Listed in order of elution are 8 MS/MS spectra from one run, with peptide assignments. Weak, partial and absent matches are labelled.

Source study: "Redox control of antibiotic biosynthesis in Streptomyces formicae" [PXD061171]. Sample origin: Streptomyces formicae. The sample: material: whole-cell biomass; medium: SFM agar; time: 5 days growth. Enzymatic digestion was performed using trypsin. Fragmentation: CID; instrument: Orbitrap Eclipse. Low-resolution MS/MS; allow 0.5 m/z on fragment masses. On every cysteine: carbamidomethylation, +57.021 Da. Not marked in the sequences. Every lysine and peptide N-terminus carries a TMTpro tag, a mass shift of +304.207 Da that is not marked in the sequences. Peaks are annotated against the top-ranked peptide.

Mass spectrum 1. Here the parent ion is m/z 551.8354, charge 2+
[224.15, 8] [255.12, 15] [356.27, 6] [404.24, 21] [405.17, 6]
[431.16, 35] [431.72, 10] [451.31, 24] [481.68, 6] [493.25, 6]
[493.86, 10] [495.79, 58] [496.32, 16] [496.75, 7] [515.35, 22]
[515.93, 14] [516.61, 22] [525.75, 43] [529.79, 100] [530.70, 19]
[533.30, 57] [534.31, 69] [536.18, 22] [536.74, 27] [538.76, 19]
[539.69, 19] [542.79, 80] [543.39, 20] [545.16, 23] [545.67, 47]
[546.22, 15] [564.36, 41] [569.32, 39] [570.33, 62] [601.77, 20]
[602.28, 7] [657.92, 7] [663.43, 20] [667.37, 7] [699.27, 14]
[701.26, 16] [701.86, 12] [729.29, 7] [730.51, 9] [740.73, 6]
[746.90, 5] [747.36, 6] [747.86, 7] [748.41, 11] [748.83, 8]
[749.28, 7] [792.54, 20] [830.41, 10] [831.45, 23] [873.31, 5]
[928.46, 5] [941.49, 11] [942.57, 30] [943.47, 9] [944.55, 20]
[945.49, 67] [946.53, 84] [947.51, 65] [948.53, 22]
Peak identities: 255.12 y2-NH3 | 356.27 y3-NH3 | 404.24 b1 | 405.17 b1 isotope | 515.35 b2-H2O | 533.30 b2 | 569.32 y5 | 602.28 a3 | 729.29 b4 | 830.41 b5
Best match: VEPVTPR via the M+1 peak [55%]

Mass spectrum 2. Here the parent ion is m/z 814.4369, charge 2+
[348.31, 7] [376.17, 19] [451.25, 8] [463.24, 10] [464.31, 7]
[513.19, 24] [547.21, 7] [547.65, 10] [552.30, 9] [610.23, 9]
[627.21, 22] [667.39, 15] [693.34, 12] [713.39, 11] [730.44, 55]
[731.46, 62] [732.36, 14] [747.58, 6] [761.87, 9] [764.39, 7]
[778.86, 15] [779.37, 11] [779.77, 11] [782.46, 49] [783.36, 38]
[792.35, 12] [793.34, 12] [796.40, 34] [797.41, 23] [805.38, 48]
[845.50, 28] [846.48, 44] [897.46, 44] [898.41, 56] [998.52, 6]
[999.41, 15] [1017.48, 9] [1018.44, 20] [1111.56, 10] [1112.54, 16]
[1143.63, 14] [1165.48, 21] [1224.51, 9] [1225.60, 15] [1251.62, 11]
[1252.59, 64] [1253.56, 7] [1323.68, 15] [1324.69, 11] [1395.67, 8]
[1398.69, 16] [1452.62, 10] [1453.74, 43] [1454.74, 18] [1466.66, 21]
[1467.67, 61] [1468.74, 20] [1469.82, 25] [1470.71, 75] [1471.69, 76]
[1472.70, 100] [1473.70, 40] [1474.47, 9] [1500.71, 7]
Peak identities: 348.31 a1 | 376.17 b1 | 463.24 b2 | 610.23 b3 | 667.39 b4 | 713.39 y6-NH3 | 730.44 y6 | 764.39 b5-H2O | 782.46 b5 | 805.38 parent-H2O^2+ | 845.50 y7 | 897.46 b6 | 998.52 b7 | 1017.48 y9 | 1111.56 b8 | 1224.51 b9 | 1251.62 y11 | 1323.68 b10 | 1324.69 b10 isotope | 1452.62 b11
Best match: ASFGDDTLLVER via the M+1 peak [99%]
Calculated mass: 1625.8585 Da

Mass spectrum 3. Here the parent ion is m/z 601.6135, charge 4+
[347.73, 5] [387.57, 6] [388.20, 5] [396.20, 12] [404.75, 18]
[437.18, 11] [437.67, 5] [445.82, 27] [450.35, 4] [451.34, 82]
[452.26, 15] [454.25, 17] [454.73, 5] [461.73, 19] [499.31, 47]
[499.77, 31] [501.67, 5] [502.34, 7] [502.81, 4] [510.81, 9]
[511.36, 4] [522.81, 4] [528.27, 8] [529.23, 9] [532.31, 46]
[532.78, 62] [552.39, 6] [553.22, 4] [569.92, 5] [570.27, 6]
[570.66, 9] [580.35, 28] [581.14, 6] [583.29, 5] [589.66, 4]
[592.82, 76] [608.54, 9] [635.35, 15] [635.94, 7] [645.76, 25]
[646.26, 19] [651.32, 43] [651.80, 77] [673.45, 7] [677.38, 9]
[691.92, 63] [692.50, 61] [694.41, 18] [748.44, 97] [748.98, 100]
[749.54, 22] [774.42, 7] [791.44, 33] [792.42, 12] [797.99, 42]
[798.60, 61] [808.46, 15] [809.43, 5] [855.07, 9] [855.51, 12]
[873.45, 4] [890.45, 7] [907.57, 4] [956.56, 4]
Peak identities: 347.73 y3^2+ | 404.75 y4^2+ | 451.34 y1 | 452.26 y1 isotope | 454.25 y5^2+ | 510.81 y6^2+ | 580.35 y2 | 635.35 b9^2+ | 677.38 y3-NH3 | 691.92 b10^2+ | 694.41 y3 | 748.44 b11^2+ | 797.99 b12^2+ | 808.46 y4 | 809.43 y4 isotope | 855.51 b13^2+ | 890.45 y5-NH3 | 907.57 y5
Best match: RLLDLGAPEIIVNNEK via the M+1 peak [99%]
Calculated mass: 2401.4190 Da

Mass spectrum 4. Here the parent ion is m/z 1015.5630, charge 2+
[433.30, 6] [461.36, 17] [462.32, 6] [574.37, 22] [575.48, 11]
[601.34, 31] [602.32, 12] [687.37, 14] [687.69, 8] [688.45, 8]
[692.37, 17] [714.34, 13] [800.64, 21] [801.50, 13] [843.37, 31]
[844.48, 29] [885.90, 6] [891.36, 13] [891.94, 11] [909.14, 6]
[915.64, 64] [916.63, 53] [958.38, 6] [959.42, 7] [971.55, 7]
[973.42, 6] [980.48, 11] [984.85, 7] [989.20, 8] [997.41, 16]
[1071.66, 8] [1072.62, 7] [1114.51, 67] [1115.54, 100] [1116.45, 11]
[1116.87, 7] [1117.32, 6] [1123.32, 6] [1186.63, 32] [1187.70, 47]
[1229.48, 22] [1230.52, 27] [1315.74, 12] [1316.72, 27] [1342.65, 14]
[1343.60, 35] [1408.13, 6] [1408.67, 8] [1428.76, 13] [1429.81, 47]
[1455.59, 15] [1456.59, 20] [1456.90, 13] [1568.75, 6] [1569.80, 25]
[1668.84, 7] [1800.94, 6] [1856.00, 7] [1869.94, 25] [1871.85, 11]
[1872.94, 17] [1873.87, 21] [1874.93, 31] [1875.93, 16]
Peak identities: 433.30 a2 | 461.36 b2 | 462.32 b2 isotope | 574.37 b3 | 575.48 b3 isotope | 601.34 y5 | 602.32 y5 isotope | 687.37 b4 | 714.34 y6 | 800.64 b5 | 801.50 b5 isotope | 843.37 y7 | 915.64 b6 | 958.38 y8 | 1071.66 b8 | 1114.51 y10 | 1186.63 b9 | 1229.48 y11 | 1315.74 b10 | 1342.65 y12 | 1428.76 b11 | 1455.59 y13 | 1568.75 y14
Best match: GVLLIDGVDEIPEAER via the M+1 peak [99%]
Calculated mass: 2028.1064 Da

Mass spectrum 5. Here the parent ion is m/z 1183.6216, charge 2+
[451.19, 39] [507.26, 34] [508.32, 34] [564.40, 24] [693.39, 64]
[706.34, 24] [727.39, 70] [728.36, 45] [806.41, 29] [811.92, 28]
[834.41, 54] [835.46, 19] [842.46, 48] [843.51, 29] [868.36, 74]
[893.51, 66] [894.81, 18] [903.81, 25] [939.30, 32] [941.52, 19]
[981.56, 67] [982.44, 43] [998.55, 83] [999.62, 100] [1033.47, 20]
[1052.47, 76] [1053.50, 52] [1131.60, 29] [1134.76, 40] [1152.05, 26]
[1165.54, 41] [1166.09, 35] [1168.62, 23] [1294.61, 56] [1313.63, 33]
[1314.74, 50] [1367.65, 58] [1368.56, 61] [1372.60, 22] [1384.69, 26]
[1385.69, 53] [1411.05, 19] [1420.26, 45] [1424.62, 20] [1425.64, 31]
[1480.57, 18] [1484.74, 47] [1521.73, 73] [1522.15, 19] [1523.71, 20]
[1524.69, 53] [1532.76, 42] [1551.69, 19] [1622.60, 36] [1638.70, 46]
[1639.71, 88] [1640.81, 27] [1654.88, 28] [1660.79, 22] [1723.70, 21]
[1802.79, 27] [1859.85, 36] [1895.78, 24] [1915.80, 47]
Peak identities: 451.19 y1 | 507.26 b2 | 564.40 y2 | 706.34 b4 | 727.39 y3 | 806.41 a5 | 834.41 b5 | 835.46 b5 isotope | 842.46 y4 | 843.51 y4 isotope | 894.81 y12^2+ | 941.52 y5 | 981.56 b6 | 982.44 b6 isotope | 998.55 y6 | 1052.47 b7 | 1053.50 b7 isotope | 1313.63 y8 | 1367.65 b9 | 1368.56 b9 isotope | 1384.69 y9 | 1424.62 b10 | 1523.71 b11 | 1638.70 b12
Best match: SDAQQFAEWGVDYLK via the M+1 peak [90%]; alternatively SDAQQ(+0.98)FAEWGVDYLK [10%]
A deamidated peptide is hard to tell from a heavier isotope of the unmodified one.
Calculated mass: 2364.2247 Da

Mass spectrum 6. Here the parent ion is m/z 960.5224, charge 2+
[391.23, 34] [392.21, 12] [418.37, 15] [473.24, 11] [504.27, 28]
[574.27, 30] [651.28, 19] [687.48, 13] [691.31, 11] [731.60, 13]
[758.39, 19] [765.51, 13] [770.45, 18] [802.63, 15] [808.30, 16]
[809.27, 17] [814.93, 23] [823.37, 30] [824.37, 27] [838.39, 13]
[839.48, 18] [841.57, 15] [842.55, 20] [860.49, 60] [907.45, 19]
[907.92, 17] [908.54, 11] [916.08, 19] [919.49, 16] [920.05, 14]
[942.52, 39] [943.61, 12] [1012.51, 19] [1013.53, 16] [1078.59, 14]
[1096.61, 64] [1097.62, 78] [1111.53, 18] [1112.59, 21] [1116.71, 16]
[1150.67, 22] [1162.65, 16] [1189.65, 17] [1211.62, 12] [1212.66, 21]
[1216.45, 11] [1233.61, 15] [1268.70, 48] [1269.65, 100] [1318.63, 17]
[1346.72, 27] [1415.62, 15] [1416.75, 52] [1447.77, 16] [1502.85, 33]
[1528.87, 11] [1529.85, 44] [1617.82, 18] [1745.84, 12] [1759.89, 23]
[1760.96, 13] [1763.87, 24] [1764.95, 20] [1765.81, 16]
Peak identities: 391.23 y3 | 392.21 y3 isotope | 504.27 y4 | 687.48 y12^2+ | 808.30 b5 | 907.45 b6 | 1012.51 y9 | 1111.53 y10 | 1415.62 b11 | 1528.87 b12
Best match: GLAFDVPPGWALESR via the M+1 peak [40%]

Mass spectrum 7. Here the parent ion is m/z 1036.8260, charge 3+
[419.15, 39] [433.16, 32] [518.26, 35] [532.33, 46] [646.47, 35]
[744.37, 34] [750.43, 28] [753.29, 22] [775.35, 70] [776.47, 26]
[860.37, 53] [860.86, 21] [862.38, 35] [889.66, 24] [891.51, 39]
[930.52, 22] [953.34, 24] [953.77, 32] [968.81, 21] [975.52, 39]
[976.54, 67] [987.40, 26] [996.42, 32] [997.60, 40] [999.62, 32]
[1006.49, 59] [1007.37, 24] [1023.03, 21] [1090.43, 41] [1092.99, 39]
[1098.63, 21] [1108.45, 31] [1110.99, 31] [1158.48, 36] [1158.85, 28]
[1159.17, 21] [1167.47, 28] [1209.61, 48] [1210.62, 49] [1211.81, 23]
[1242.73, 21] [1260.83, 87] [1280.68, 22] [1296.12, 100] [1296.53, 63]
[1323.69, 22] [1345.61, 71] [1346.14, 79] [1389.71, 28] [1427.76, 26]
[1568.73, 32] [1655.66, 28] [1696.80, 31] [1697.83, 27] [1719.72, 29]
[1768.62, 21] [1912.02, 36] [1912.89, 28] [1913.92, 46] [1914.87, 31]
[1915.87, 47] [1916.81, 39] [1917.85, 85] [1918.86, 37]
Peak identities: 419.15 y3 | 433.16 b1 | 518.26 y4 | 532.33 b2 | 744.37 b4 | 775.35 y7 | 776.47 y7 isotope | 860.37 b12^2+ | 891.51 b5 | 953.77 b13^2+ | 975.52 y9 | 1006.49 b6 | 1007.37 b6 isotope | 1090.43 y10 | 1110.99 b16^2+ | 1167.47 b17^2+ | 1260.83 b19^2+ | 1296.12 b20^2+ | 1346.14 b21^2+ | 1389.71 y12 | 1719.72 b12
Best match: QVPDFDPEETQEWLDSLDAAVDER [90%]
Calculated mass: 3107.4532 Da

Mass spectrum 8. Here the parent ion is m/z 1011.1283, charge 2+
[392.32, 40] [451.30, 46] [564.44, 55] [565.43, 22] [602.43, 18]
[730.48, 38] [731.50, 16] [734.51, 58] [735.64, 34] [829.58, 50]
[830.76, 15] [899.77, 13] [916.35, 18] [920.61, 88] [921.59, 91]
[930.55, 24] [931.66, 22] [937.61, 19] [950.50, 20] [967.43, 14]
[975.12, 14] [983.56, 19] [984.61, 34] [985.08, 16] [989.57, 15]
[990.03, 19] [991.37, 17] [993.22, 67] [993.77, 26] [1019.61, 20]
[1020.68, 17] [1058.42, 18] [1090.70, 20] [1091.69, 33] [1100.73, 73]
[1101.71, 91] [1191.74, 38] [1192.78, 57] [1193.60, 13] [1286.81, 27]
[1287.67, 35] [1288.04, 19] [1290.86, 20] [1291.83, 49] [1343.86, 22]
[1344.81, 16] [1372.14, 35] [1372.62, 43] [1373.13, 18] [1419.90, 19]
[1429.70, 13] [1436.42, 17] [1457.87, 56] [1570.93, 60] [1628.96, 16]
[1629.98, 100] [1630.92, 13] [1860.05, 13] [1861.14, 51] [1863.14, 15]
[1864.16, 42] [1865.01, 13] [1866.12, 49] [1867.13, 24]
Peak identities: 392.32 b1 | 451.30 y1 | 564.44 y2 | 565.43 y2 isotope | 602.43 b3 | 730.48 b4 | 731.50 b4 isotope | 734.51 y4 | 735.64 y4 isotope | 829.58 b5 | 830.76 b5 isotope | 920.61 y5 | 930.55 b6 | 983.56 b7-H2O | 984.61 b7-NH3 | 1019.61 y6 | 1090.70 y7 | 1100.73 b8 | 1191.74 y8 | 1286.81 b9 | 1290.86 y9 | 1343.86 b10 | 1344.81 b10 isotope | 1628.96 y12
Best match: SPLQVTAVWGILK via the M+1 peak [98%]
Calculated mass: 2019.2378 Da